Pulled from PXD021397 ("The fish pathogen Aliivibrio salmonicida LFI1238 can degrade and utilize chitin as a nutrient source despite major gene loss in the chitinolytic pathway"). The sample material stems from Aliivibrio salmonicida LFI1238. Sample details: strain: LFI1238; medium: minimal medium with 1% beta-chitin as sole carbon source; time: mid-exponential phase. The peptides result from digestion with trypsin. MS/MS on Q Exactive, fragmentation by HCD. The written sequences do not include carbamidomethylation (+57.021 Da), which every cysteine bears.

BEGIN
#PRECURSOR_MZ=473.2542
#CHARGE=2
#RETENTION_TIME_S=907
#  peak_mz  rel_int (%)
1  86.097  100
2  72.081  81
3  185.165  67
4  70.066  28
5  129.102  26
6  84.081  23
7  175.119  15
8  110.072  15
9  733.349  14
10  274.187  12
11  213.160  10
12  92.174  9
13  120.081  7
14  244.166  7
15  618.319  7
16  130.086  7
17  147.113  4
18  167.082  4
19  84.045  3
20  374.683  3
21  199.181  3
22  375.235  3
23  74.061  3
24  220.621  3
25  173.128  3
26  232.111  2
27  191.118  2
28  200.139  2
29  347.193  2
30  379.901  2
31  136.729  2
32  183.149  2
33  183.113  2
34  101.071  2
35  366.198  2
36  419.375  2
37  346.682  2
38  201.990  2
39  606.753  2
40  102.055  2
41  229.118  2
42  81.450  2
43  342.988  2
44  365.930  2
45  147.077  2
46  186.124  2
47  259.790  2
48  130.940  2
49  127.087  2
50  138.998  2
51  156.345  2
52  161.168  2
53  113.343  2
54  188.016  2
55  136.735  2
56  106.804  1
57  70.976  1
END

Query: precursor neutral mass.
944.494 Da, found by subtracting 1.00728 from the m/z and multiplying the difference by 2.

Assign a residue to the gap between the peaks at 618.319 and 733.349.
Between the peaks lies a gap of 115.030, matching aspartate (D), for which the residue mass is 115.027.

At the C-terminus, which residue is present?
Residue: arginine (R).

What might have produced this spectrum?
VIDNESLR
Match confidence: 90%

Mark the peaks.
86.097 → immonium L/I
72.081 → immonium V
185.165 → a2
175.119 → y1
733.349 → y6
213.160 → b2
618.319 → y5
84.045 → immonium E-H2O
375.235 → y3
102.055 → immonium E
229.118 → int(ID)

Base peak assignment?
Identity of m/z 86.097: immonium L/I - the immonium ion of leucine or isoleucine.

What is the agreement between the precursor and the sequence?
From the calculated m/z, 473.2536, an error of +1.2 ppm follows.

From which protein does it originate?
Nucleotidyl transferase (VSAL_I0167, B6EPC4), residues 22 to 29.

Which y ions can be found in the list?
y1, y3, y5 and y6.